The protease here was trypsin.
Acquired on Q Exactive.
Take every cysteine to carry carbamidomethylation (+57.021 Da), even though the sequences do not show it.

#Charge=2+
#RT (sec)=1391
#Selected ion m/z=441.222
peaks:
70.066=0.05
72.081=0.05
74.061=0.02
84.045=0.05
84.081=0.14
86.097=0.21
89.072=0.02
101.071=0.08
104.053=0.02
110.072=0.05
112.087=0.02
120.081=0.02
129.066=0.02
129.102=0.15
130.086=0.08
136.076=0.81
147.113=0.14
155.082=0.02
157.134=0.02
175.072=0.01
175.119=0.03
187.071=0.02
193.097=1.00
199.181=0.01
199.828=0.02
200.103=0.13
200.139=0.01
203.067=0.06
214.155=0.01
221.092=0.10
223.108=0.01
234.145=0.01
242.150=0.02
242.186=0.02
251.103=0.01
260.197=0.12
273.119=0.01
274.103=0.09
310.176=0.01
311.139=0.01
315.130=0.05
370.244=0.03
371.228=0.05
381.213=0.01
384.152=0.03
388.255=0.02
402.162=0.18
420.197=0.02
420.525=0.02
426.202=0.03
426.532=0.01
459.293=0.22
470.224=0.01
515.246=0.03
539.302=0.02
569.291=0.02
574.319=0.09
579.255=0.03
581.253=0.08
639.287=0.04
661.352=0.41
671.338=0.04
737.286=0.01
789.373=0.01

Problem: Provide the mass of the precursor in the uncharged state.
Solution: 880.429 Da, the result of (m/z minus 1.00728) times 2.

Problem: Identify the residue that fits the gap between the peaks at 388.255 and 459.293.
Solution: Delta = 71.038; match: alanine (A) (residue mass 71.037).

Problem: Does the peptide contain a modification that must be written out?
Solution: No, none to report.

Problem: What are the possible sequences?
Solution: GYSDAQIK
Confidence: 0.99

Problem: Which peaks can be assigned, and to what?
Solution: 147.11 = y1; 260.20 = y2; 388.26 = y3; 459.29 = y4; 574.32 = y5; 661.35 = y6; 221.09 = b2; 129.10 = y1-H2O; 130.09 = y1-NH3; 242.19 = y2-H2O; 370.24 = y3-H2O; 371.23 = y3-NH3; 193.10 = a2; 175.07 = internal SD-CO; 187.07 = internal DA; 200.10 = internal AQ; 203.07 = internal SD; 214.16 = internal QI-CO; 223.11 = internal YS-CO; 242.15 = internal QI; 251.10 = internal YS; 274.10 = internal SDA; 315.13 = internal DAQ; 402.16 = internal SDAQ; 84.05 = Imm-Q-NH3; 84.08 = Imm-K-NH3; 86.10 = Imm-L/I; 101.07 = Imm-Q; 136.08 = Imm-Y

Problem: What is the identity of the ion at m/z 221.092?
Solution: Identity of m/z 221.092: b2 - the first 2 residues (GY), charge 1+.

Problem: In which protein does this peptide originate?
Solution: ATPase (FUT82_06425, A0A0B7GVU4, Treponema phagedenis), residues 128 to 135.

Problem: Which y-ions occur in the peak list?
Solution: y1, y2, y3, y4, y5 and y6.

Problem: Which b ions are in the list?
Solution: b2.